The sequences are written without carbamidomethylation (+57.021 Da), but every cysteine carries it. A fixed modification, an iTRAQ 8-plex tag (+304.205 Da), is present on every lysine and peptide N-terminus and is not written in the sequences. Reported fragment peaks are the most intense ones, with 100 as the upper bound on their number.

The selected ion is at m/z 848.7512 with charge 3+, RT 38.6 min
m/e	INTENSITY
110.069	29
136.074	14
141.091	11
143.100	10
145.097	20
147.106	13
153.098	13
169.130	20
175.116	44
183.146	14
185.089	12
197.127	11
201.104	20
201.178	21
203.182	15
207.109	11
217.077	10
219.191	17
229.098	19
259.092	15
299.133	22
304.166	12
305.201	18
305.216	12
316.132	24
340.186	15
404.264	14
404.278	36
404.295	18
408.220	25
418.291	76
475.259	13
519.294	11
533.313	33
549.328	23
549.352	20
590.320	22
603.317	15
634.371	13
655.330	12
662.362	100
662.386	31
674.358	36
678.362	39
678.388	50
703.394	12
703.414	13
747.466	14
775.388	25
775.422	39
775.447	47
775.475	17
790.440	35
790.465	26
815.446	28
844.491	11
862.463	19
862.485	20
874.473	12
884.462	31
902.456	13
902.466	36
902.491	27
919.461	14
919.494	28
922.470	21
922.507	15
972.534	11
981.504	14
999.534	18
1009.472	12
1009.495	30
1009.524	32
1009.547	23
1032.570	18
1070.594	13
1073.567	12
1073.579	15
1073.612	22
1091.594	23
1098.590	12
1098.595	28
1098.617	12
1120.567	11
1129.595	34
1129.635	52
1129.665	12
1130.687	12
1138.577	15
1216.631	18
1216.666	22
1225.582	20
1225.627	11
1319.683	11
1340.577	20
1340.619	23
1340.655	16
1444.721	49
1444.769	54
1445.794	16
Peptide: VEEISQTIDSESFTAQNSVR [secure]
Mods: only the fixed ones
Calculated mass: 2543.2658 Da
Mass error: -13.4 ppm
Explained intensity: 24%
Cleavages seen: 15 of 19
Order not shown by the fragments: Q6-T7, S10-E11, N17-V19
Labelled peaks: 175.116 = y1 | 404.278 = b1 | 475.259 = y4 | 533.313 = b2 | 603.317 = y5 | 634.371 = a3 | 662.362 = b3 | 674.358 = y6 | 775.388 = y7 | 775.447 = b4 | 862.485 = b5 | 922.470 = y8 | 972.534 = b6-H2O | 1009.495 = y9 | 1073.579 = b7-H2O | 1091.594 = b7 | 1225.582 = y11 | 1319.683 = b9 | 1340.619 = y12

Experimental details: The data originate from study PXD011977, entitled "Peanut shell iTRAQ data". The sample is from Arachis hypogaea. Conditions of this sample: run type: fraction series; material: shell; extract: high-pH reversed-phase peptide fraction; itraq channels: mixed treatment conditions. Digestion was done with trypsin. The mass spectrometer used for acquisition was TripleTOF 5600.